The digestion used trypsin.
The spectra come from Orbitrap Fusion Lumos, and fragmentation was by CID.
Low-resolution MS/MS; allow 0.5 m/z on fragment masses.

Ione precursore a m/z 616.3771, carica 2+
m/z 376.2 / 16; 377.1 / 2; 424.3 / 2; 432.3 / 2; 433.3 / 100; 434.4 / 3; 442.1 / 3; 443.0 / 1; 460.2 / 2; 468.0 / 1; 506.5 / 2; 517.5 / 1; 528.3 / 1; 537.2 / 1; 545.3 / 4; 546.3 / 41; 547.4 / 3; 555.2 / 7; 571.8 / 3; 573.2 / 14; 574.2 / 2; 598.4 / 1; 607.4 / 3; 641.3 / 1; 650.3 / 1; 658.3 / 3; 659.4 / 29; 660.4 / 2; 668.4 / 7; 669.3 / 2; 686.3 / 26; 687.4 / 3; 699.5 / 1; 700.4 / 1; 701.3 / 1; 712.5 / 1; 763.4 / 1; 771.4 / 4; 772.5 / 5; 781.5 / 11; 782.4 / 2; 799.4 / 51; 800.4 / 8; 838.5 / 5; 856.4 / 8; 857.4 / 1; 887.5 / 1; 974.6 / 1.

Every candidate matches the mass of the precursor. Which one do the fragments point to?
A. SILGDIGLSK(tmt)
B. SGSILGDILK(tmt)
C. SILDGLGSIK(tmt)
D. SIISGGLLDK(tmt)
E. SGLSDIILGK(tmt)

It's E: SGLSDIILGK(tmt). Match counts for b and y ions: 4 for A, 4 for B, 4 for C, 4 for D and 12 for E.

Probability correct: 0.99
Peak identities:
ion	m/z
y1	376.2
y2	433.3
y3	546.3
y4	659.4
y5	772.5
b5	460.2
b6	573.2
b7	686.3
b8	799.4
b9	856.4
b5-18	442.1
b6-18	555.2
b7-18	668.4
b8-18	781.5
b9-18	838.5
a6	545.3
a7	658.3
a8	771.4
parent-18^2+	607.4
y1 isotope	377.1
y2 isotope	434.4
b5-18 isotope	443.0
y3 isotope	547.4
b6 isotope	574.2
y4 isotope	660.4
b7-18 isotope	669.3
b7 isotope	687.4
b8 isotope	800.4
b9 isotope	857.4